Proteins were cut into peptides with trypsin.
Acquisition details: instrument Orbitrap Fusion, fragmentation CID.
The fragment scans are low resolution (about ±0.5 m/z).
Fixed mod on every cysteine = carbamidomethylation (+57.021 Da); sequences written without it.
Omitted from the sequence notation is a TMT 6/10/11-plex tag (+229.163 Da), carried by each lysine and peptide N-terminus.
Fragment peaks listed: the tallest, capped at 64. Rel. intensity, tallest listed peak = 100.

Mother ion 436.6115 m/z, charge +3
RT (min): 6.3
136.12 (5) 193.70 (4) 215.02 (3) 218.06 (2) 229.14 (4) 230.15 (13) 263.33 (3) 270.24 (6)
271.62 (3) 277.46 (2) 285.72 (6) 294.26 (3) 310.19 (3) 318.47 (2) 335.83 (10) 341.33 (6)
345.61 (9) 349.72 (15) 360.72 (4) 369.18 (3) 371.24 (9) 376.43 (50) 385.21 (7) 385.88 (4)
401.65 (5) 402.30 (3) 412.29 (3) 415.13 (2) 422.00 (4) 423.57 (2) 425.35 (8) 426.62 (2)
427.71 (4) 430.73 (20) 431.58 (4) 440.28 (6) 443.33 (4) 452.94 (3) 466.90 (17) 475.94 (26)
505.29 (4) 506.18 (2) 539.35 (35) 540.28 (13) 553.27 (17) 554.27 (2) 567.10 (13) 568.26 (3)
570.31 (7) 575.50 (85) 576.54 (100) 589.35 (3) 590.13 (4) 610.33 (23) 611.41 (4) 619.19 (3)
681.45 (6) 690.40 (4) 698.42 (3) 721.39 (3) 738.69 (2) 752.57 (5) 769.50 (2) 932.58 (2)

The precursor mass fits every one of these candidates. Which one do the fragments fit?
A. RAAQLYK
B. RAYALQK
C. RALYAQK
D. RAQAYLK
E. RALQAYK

Option E, RALQAYK.

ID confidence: very strong, 99%
Peak labels: 376.43 y1 | 539.35 y2 | 610.33 y3 | 430.73 prec-H2O+++ | 466.90 b6++ | 553.27 b3-NH3 | 349.72 b4++ | 540.28 y2 isotope | 385.21 b5++ | 570.31 b3 | 440.28 b2-NH3 | 136.12 immonium Y | 611.41 y3 isotope | 698.42 b4 | 932.58 b6 | 554.27 b3-NH3 isotope | 769.50 b5